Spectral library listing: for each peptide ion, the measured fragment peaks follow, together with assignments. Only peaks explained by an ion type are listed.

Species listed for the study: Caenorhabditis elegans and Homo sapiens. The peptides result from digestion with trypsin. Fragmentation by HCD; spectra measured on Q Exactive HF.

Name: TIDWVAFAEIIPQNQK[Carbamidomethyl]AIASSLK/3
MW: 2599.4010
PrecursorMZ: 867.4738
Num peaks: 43
187.144 74 a2
191.117 5 int. AF-CO
197.128 3 b2-H2O
201.087 13 int. AE
201.123 3 int. SL
215.138 20 b2
219.113 11 int. AF
226.118 8 int. PQ
229.118 5 int. ID
243.133 6 int. EI
274.117 18 int. DW-CO
290.148 5 int. AFA
302.113 25 int. DW
314.170 17 int. AEI
330.165 38 b3
347.229 5 y3
348.153 17 int. FAE
357.189 4 int. WVA
401.179 16 int. DWV
419.190 17 int. AFAE
434.254 7 y4
461.238 14 int. FAEI
468.218 3 int. PQNQ
472.216 7 int. DWVA
488.250 13 a4
498.230 4 b4-H2O
505.293 11 y5
514.262 5 int. IDWV
516.244 10 b4
597.305 5 b5-H2O
615.308 5 b5
618.383 3 y6
653.336 6 int. PQNQK[Carbamidomethyl]
668.353 4 b6-H2O
671.378 24 y12²⁺
689.418 9 y7
724.367 6 int. PQNQK[Carbamidomethyl]A
727.907 6 y13²⁺
874.536 6 y8
1116.632 7 y10
1324.717 6 y12-NH3
1341.742 100 y12
1454.820 11 y13
Assignment confidence: 90%